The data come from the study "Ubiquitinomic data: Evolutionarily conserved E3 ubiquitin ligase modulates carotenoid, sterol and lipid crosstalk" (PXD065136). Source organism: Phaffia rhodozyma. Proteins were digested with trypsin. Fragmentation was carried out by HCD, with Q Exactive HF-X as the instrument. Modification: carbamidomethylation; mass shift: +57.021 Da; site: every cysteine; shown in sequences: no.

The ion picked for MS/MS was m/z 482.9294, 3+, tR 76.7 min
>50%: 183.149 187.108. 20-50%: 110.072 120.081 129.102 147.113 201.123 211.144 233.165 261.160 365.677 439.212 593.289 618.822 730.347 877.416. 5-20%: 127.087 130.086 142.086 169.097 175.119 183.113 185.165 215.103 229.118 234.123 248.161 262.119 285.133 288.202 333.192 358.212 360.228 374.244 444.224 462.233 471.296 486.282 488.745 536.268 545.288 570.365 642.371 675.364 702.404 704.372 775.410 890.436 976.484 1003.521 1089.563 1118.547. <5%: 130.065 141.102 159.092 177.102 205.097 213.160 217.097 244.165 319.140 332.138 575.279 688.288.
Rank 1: PLFLVFHGGSGSTK
Probability: 99%
Chemical formula: C68H103N17O18; Calculated monoisotopic mass: 1445.7667 Da; Precursor mass error: -0.2 ppm; Matched intensity: 64%; Bonds covered: 10 of 13; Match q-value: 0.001; Protein: Fructose-bisphosphate aldolase (A0A0F7SJ72); Position in protein: 260-273; Observed mass: 1445.766 Da
Marked peaks:
y1+ +K	147.113
y2+ +T	248.161
y6+	536.268
y7+ +G	593.289
y8+ +H	730.347
y8++	365.677
y9+ +F	877.416
y9++	439.212
y10+ +V	976.484
y10++	488.745
y11+ +L	1089.563
y11++	545.288
y12++ +F	618.822
y13++ +L	675.364
b2+ +PL	211.144
b3+ +F	358.212
b4+ +L	471.296
b5+ +V	570.365
y1-H2O+	129.102
y1-NH3+	130.086
y7-H2O+	575.279
a2+	183.149
internal LV-CO	185.165
internal LV	213.160
internal LF-CO	233.165
internal LF	261.160
internal FH	285.133
internal FLV	360.228
internal LFL	374.244
imm(H)	110.072
imm(F)	120.081